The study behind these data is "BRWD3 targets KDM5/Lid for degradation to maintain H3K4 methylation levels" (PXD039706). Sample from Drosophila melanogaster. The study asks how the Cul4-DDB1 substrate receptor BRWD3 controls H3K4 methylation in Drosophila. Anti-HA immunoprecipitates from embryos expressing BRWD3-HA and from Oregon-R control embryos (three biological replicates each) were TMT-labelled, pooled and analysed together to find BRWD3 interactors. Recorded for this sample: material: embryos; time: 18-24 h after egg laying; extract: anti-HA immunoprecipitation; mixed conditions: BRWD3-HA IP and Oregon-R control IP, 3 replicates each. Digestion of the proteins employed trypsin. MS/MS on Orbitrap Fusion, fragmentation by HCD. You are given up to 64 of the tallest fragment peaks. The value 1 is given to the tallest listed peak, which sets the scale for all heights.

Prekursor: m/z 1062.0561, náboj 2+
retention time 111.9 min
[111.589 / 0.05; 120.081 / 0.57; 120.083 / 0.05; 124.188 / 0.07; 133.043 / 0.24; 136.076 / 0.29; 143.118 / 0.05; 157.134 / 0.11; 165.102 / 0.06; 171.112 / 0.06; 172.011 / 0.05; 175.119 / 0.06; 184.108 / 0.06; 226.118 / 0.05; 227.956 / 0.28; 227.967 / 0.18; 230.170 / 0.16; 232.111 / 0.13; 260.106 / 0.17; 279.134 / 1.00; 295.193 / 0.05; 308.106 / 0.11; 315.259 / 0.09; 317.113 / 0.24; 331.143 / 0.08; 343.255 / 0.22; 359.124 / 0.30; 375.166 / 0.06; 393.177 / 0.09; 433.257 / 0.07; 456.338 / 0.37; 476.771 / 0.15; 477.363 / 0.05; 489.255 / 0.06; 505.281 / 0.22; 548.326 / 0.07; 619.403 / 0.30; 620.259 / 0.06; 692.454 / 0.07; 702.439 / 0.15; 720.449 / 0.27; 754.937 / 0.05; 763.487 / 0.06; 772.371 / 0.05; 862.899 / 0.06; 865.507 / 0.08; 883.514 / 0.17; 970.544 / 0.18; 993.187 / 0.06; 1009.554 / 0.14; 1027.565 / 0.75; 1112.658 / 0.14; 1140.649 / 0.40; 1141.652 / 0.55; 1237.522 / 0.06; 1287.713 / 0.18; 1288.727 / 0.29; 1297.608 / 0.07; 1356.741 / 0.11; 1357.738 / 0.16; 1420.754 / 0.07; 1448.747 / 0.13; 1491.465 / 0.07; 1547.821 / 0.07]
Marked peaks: y2 279.134, b7 1027.565, Imm-F 120.081, b8 isotope 1141.652, b8 1140.649, b2 456.338, b3 619.403, Imm-Y 136.076, b4 720.449, Imm-C(cam) 133.043, b1 343.255, b9 1287.713, b6 970.544, int C(+57.02)V 260.106, b5 883.514, cleaved tag 230.170, b4-H2O 702.439, b7-H2O 1009.554, a8 1112.658, int C(+57.02)V-CO 232.111, int FC(+57.02) 308.106, a1 315.259, y3 393.177, int C(+57.02)VA 331.143, b5-H2O 865.507, a4 692.454, y3-H2O 375.166, int GL 171.112, int GL-CO 143.118
Proposed sequence: (+229.16)-LIYTYSGLFC(+57.02)VAINPY 99%
Mods: a TMT 6/10/11-plex tag on the N-terminus and carbamidomethylation on C10 | Elemental formula: C99[13C]4H152N19[15N]O26S | Monoisotopic mass: 2122.1012 Da | Share of listed intensity explained: 66% | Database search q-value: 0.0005 | Measured neutral mass: 2122.098 Da | Residues whose order the peaks leave open: C10-I13, P15-Y16